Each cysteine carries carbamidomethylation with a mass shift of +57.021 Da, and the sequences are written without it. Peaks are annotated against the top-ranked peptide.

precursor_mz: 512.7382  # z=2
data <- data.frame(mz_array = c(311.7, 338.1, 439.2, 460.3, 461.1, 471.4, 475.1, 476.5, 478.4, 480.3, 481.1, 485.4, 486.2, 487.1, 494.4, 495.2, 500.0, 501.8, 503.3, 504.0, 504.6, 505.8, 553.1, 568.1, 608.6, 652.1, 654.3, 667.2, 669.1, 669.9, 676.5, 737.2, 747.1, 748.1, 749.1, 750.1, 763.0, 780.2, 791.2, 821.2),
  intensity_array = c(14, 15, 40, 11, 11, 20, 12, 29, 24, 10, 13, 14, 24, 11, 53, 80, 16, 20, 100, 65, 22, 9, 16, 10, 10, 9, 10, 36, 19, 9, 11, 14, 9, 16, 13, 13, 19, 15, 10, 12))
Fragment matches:
338.1: y2+
439.2: y3+
503.3: parent-H2O++
553.1: y4+
568.1: b5-H2O+
667.2: y5+
669.1: b6-H2O+
669.9: b6-H2O+ isotope
780.2: y6+
Match: EDINNTYR
Probability: 0.99
Not ruled out: nothing close
Molecular formula: C42H65N13O17; Matched intensity: 30%; Bond coverage: 5 of 7; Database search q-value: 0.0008; From protein: Sucrose-phosphate synthase (KP509_18G044300, A0A8T2SQR9)

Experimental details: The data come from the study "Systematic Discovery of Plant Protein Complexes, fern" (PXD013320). Sample origin: Ceratopteris richardii. Digested with trypsin. Source instrument: Orbitrap Fusion. Fragment m/z values are accurate only to about 0.5.